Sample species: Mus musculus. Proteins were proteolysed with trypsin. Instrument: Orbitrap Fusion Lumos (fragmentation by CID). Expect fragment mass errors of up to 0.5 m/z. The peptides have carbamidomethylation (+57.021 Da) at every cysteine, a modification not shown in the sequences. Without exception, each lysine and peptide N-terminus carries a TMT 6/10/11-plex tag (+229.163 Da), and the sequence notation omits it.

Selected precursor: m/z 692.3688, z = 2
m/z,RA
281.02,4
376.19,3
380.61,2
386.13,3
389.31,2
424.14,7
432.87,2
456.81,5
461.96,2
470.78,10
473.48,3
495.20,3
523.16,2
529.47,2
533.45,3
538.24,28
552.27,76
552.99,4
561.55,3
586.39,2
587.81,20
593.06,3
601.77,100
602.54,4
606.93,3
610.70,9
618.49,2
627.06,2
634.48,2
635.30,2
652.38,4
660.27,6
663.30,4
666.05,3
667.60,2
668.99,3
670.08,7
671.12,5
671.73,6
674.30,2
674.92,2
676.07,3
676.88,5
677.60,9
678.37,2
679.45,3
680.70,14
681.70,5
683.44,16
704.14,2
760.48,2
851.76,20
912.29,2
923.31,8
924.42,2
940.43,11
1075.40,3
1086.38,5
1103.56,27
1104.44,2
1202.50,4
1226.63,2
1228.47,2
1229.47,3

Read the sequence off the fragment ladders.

The precursor ion (m/z 692.3688, charge 2+) has a neutral mass of 1382.723 Da.

We read the b series from the N-terminus, starting from a proton (1.007):
b1 386.13: +385.12 = R with the terminal +229.16
b2 533.45: +147.32 = F
b 940.43: +406.98 = a gap (residues unknown)
b 1103.56: +163.13 = Y
b 1202.50: +98.94 = V
Gap from the last b ion to MH+ - H2O: 163.22 = Y

That gives RF(406.98 Da)YVY; these steps do not settle the rest.

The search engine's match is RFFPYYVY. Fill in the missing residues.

Gap 406.98 -> FPY (407.185)
Its calculated mass is 1382.723 Da, and the precursor gives 1382.723.

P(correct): 0.99
Peak annotations: 281.02 = y2 | 386.13 = b1 | 470.78 = b5^2 | 533.45 = b2 | 552.27 = b6^2 | 601.77 = b7^2 | 652.38 = a3 | 663.30 = b3-NH3 | 683.44 = prec-H2O^2 | 923.31 = b5-NH3 | 924.42 = b5-NH3 M+1 | 940.43 = b5 | 1103.56 = b6 | 1104.44 = b6 M+1 | 1202.50 = b7